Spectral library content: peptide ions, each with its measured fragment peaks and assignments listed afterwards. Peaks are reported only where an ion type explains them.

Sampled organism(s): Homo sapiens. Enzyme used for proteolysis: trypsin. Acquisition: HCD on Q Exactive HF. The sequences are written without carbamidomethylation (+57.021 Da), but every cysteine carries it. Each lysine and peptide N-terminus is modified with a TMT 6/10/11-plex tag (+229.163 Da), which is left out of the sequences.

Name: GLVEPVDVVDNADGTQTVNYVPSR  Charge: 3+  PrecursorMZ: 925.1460
112.0873 2 imm. R-NH3
136.0757 4 imm. Y
157.0975 1 int(PS-CO)
158.0925 5 y_1-NH3+
169.1335 7 int(PV-CO)
173.1285 2 int(TV-CO)
175.1190 23 y_1+
185.0921 4 int(PS)
186.0874 2 int(NA)
187.1077 7 int(VD-CO)
197.1284 4 int(PV)
201.1234 1 int(TV)
202.1185 3 int(TQ-CO)
212.1030 5 int(TQ-H2O)
214.1185 2 int(VN)
215.1027 8 int(VD)
230.0771 4 int(DN)
230.1135 3 int(TQ)
230.1702 7 cleaved tag
245.1244 4 y_2-NH3+
250.1185 4 int(NY-CO)
262.1508 3 y_2+
278.1134 4 int(NY)
287.1911 5 b_1+
301.1141 3 int(DNA)
312.1552 35 int(PVD)
315.1661 2 int(TVN)
329.1458 2 int(VDN)
341.1930 6 y_3-H2O+
342.1771 13 y_3-NH3+
359.2035 75 y_3+
372.2802 8 a_2+
377.1821 4 int(VNY)
400.1828 1 int(VDNA)
400.2753 20 b_2+
411.2236 4 int(PVDV)
441.2462 1 y_4-NH3+
458.2719 20 y_4+
471.3490 6 a_3+
478.2291 2 int(TVNY)
499.3441 32 b_3+
600.3922 12 a_4+
621.3358 6 y_5+
625.3195 1 int(PVDVVD)
628.3869 100 b_4+
718.3508 2 y_6-NH3+
725.4396 7 b_5+
735.3781 18 y_6+
796.5127 4 a_6+
824.5078 12 b_6+
834.4466 8 y_7+
921.5258 2 b_7-H2O+
935.4948 8 y_8+
939.5352 73 b_7+
1010.6086 2 a_8+
1038.6038 17 b_8+
1046.5282 2 y_9-NH3+
1063.5529 5 y_9+
1137.6725 6 b_9+
1164.6003 5 y_10+
1203.6105 2 y_11-H2O+
1221.6219 12 y_11+
1252.7002 5 b_10+
1318.6384 2 y_12-H2O+
1319.6299 3 y_12-NH3+
1336.6489 10 y_12+
1366.7426 2 b_11+
1407.6846 2 y_13+
1437.7794 1 b_12+
ID confidence: confident